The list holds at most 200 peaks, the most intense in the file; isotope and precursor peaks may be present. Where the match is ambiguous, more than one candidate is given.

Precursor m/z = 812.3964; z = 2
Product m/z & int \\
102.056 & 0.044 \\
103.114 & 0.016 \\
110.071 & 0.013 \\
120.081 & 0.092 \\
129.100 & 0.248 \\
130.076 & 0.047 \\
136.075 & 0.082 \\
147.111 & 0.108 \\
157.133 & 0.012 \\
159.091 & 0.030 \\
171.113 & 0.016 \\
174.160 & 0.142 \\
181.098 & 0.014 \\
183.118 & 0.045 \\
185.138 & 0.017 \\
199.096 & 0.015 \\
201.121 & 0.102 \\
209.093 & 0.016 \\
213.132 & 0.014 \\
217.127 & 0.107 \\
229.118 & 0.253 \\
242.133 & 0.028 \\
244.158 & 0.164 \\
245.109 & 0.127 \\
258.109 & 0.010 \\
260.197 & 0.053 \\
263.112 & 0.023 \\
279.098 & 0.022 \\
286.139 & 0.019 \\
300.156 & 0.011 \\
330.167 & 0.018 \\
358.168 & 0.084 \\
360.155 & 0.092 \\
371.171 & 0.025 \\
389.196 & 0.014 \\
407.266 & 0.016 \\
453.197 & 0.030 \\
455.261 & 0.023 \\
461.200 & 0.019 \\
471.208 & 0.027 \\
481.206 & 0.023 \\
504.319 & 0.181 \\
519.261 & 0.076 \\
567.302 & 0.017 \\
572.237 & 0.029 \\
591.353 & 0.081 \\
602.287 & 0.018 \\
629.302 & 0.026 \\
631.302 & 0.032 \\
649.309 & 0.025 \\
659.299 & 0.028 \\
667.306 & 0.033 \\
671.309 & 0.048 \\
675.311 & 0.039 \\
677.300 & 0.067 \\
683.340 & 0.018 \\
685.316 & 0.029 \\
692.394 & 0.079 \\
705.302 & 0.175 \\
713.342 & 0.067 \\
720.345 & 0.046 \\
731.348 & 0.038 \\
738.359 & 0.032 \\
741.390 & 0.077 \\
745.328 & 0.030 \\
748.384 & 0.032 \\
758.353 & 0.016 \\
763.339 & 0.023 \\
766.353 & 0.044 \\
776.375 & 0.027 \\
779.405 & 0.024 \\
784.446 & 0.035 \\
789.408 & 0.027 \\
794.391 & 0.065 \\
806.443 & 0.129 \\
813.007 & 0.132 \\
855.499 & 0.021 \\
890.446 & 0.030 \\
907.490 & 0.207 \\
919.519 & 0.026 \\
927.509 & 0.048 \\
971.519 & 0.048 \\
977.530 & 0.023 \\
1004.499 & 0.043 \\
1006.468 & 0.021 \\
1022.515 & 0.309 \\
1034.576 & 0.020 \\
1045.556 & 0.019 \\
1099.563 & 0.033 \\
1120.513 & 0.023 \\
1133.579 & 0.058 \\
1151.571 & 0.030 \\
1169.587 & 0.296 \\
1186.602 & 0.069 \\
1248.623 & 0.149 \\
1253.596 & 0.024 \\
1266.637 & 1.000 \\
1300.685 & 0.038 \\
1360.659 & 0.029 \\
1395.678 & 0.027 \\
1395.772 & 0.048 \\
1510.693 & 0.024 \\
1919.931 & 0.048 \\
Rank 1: LDEPFDTNTSPFLK, 0.99
Chemical formula: C74H110N16O25
Calculated monoisotopic mass: 1622.7828 Da
Precursor error: -2.8 ppm
Residues whose order the peaks leave open: none
What each peak is:
E immonium	102.056
F immonium	120.081
y1	147.111
a2	201.121
b2	229.118
y2	260.197
internal-TSP	286.139
a3	330.167
internal-PFD	360.155
y3	407.266
internal-PFDT	461.200
y4	504.319
y5	591.353
b5	602.287
y6	692.394
y7-NH3	789.408
y7	806.443
y8	907.490
y9-H2O	1004.499
y9	1022.515
y10-H2O	1151.571
y10	1169.587
y11-H2O	1248.623
y11	1266.637
y12	1395.678
y13	1510.693
Probable second peptide in the scan: KVLENTEIGDSIYDAAGAELVPK (3+), giving y9 855.499, b10 1099.563, y11 1133.579, b11 1186.602

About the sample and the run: Cleaved with trypsin.